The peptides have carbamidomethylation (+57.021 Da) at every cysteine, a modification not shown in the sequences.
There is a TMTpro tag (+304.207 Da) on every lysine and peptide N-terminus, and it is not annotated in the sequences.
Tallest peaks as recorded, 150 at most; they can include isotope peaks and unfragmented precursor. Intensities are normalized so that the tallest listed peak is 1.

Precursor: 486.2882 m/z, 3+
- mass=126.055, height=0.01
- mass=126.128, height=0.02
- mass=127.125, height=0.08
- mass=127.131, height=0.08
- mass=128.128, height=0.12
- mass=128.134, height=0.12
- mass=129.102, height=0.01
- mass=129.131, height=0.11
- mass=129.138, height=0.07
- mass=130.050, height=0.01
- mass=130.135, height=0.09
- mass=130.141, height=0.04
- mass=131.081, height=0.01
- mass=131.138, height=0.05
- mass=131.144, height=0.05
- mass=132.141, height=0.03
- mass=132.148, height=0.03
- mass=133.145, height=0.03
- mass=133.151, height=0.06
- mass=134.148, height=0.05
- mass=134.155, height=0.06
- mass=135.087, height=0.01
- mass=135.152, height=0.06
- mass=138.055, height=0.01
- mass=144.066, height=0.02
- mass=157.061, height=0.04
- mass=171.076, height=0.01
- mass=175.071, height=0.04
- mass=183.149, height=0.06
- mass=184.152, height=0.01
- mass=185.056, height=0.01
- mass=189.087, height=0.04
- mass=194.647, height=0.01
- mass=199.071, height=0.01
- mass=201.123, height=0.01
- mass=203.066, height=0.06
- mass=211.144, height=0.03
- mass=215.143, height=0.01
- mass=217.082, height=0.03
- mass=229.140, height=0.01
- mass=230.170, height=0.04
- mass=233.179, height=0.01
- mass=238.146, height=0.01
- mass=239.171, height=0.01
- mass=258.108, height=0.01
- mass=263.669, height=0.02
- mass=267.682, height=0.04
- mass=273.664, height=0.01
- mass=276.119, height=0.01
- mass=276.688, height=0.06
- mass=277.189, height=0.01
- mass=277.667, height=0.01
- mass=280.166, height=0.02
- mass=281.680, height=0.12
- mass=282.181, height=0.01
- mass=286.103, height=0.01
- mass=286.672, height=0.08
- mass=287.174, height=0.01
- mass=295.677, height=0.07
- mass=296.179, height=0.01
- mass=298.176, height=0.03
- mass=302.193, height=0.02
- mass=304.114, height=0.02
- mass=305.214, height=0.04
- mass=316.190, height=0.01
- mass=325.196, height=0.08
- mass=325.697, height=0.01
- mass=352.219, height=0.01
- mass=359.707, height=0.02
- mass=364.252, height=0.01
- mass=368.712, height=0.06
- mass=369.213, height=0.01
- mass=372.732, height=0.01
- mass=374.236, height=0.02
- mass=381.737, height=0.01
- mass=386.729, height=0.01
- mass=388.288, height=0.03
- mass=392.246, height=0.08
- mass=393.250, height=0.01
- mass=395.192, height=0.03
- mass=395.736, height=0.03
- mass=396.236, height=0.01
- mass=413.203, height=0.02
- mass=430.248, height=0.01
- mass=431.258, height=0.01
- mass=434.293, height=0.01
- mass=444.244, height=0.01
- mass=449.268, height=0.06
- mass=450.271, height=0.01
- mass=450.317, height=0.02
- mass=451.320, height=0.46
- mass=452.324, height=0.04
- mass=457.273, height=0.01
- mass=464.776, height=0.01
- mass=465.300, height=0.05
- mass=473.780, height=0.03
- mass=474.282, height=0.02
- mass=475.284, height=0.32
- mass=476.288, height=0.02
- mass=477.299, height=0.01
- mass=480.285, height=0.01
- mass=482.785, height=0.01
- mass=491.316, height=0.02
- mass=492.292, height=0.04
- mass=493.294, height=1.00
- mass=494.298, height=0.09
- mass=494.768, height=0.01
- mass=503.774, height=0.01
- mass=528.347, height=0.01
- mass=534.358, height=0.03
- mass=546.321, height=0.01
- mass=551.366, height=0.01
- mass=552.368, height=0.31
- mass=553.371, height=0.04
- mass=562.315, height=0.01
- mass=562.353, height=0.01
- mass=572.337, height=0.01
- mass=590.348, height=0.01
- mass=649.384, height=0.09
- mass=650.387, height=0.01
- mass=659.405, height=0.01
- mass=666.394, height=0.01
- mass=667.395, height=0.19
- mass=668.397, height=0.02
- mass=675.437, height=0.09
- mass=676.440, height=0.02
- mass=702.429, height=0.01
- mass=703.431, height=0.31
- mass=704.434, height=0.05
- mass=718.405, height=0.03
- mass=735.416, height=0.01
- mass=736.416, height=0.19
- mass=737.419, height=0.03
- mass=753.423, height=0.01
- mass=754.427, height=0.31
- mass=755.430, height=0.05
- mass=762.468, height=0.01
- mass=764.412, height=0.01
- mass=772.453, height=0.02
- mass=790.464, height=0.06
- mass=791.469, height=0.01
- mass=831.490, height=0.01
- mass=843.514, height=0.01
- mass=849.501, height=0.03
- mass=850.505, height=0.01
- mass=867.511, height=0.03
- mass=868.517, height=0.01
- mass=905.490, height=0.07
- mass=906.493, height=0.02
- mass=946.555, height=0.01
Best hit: STPLSDTK - very high, 99%
Modifications: only the fixed ones; Chemical formula: C51[13C]14H111N11[15N]4O21; Theoretical neutral mass: 1455.8430 Da; Precursor mass error: -0.2 ppm; Share of listed intensity explained: 85%; Cleavages seen: 7 of 7; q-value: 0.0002; Protein match: Microtubule-associated protein 1B (Map1b, P14873); Location: 740-747; Stretches of unproven order: none
Fragment matches: 126.128 -> tag reporter, 127.125 -> tag reporter, 127.131 -> tag reporter, 128.128 -> tag reporter, 128.134 -> tag reporter, 129.131 -> tag reporter, 129.138 -> tag reporter, 130.135 -> tag reporter, 130.141 -> tag reporter, 131.138 -> tag reporter, 131.144 -> tag reporter, 132.141 -> tag reporter, 132.148 -> tag reporter, 133.145 -> tag reporter, 133.151 -> tag reporter, 134.148 -> tag reporter, 134.155 -> tag reporter, 135.152 -> tag reporter, 175.071 -> internal SD-CO, 183.149 -> internal PL-CO, 184.152 -> internal PL-CO isotope, 185.056 -> internal SD-H2O, 189.087 -> internal DT-CO, 199.071 -> internal DT-H2O, 201.123 -> internal LS, 203.066 -> internal SD, 211.144 -> internal PL, 217.082 -> internal DT, 267.682 -> y2-H2O++, 276.688 -> y2++, 277.189 -> y2++ isotope, 280.166 -> internal PLS-H2O, 286.103 -> internal SDT-H2O, 298.176 -> internal PLS, 304.114 -> internal SDT, 305.214 -> cleaved tag, 325.196 -> y3-H2O++, 325.697 -> y3-H2O++ isotope, 364.252 -> a1+, 368.712 -> y4-H2O++, 369.213 -> y4-H2O++ isotope, 392.246 -> b1+, 393.250 -> b1+ isotope, 413.203 -> internal PLSD, 434.293 -> y1-NH3+, 451.320 -> y1+, 452.324 -> y1+ isotope, 465.300 -> a2+, 473.780 -> y6-H2O++, 474.282 -> y6-H2O++ isotope, 475.284 -> b2-H2O+, 476.288 -> b2-H2O+ isotope, 480.285 -> prec-H2O+++, 482.785 -> y6++, 493.294 -> b2+, 494.298 -> b2+ isotope, 534.358 -> y2-H2O+, 552.368 -> y2+, 553.371 -> y2+ isotope, 562.353 -> a3+, 572.337 -> b3-H2O+, 590.348 -> b3+, 649.384 -> y3-H2O+, 650.387 -> y3-H2O+ isotope, 667.395 -> y3+, 668.397 -> y3+ isotope, 675.437 -> a4+, 676.440 -> a4+ isotope, 703.431 -> b4+, 704.434 -> b4+ isotope, 736.416 -> y4-H2O+, 737.419 -> y4-H2O+ isotope, 754.427 -> y4+, 755.430 -> y4+ isotope, 762.468 -> a5+, 772.453 -> b5-H2O+, 790.464 -> b5+, 791.469 -> b5+ isotope, 849.501 -> y5-H2O+, 850.505 -> y5-H2O+ isotope, 867.511 -> y5+, 868.517 -> y5+ isotope, 905.490 -> b6+, 906.493 -> b6+ isotope, 946.555 -> y6-H2O+

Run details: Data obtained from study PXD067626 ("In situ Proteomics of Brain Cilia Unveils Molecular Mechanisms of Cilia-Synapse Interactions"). Organism(s): Mus musculus. The digestion used trypsin. The fragments were produced by HCD.